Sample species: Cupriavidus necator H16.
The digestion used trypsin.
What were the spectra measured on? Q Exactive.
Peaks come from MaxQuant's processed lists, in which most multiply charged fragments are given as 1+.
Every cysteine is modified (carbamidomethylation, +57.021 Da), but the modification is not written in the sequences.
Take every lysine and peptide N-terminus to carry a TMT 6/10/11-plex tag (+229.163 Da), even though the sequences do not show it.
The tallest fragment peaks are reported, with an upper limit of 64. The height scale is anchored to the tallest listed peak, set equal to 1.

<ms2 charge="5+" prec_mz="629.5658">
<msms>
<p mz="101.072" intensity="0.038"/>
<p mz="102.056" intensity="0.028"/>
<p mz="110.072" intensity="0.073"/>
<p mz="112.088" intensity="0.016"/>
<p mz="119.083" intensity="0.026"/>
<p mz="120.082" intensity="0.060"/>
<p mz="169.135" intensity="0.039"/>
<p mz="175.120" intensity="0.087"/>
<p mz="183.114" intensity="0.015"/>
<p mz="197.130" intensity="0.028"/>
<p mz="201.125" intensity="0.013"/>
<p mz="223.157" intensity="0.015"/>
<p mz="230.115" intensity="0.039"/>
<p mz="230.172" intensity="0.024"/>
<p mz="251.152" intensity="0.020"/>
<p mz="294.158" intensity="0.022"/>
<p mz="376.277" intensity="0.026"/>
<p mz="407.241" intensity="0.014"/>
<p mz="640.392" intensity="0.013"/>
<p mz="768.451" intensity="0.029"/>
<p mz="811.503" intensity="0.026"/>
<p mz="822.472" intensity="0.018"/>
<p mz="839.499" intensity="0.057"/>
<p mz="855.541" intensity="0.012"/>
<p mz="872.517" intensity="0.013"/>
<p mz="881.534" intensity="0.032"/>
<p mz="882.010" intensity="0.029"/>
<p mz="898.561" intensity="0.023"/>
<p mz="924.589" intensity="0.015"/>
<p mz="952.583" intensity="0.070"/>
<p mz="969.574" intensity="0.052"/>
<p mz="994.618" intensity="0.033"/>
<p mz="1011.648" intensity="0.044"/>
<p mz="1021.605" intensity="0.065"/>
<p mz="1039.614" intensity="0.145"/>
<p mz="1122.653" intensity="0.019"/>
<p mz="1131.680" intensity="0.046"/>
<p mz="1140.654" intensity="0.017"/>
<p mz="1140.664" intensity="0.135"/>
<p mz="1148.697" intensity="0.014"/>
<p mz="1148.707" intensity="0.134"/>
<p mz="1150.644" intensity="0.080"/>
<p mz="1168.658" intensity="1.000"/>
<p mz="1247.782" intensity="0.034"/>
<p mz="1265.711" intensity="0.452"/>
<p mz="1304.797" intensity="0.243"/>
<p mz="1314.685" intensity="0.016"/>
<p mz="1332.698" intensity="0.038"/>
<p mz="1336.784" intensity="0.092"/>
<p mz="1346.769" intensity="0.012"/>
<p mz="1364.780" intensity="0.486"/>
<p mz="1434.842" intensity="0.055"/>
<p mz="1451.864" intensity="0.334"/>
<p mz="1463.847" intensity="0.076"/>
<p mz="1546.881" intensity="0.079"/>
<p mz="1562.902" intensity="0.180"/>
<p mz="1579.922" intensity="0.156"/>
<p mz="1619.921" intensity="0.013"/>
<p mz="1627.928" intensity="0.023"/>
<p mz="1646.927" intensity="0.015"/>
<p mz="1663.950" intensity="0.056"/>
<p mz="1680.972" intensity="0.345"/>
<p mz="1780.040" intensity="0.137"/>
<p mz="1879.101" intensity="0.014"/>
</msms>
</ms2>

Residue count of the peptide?
25 residues in total.

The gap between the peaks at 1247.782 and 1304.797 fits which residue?
Taking the difference yields 57.015, in agreement with glycine (G), residue mass 57.021.

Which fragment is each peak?
175.120  y1
898.561  y7
1011.648  y8
1148.697  y9
1247.782  y10
1304.797  y11
1451.864  y12
1579.922  y13
1680.972  y14
1780.040  y15
1879.101  y16
839.499  b5
952.583  b6
1039.614  b7
1168.658  b8
1265.711  b9
1364.780  b10
1463.847  b11
640.392  y5-NH3
768.451  y6-NH3
881.534  y7-NH3
994.618  y8-NH3
1131.680  y9-NH3
1434.842  y12-NH3
1562.902  y13-NH3
1663.950  y14-NH3
882.010  y15-NH3++
822.472  b5-NH3
1021.605  b7-H2O
1150.644  b8-H2O
1346.769  b10-H2O
1546.881  b12-H2O
811.503  a5
924.589  a6
1140.664  a8
1336.784  a10
169.135  internal PV-CO
183.114  internal IS-H2O
197.130  internal PV
201.125  internal IS
223.157  internal HL-CO
230.115  internal TQ
251.152  internal HL
294.158  internal GVH
407.241  internal GVHL
101.072  imm Q
102.056  imm E
110.072  imm H
112.088  imm R-NH3
120.082  imm F
230.172  cleaved tag

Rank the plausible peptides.
LRPNEISEPVVTQFGVHLIQVLNRR (98%)

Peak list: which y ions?
y1, y7, y8, y9, y10, y11, y12, y13, y14, y15 and y16.

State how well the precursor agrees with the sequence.
Expected m/z 629.5659; deviation -0.1 ppm.

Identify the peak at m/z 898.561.
Ion y7 is the peak at m/z 898.561: the last 7 residues (IQVLNRR), charge 1+.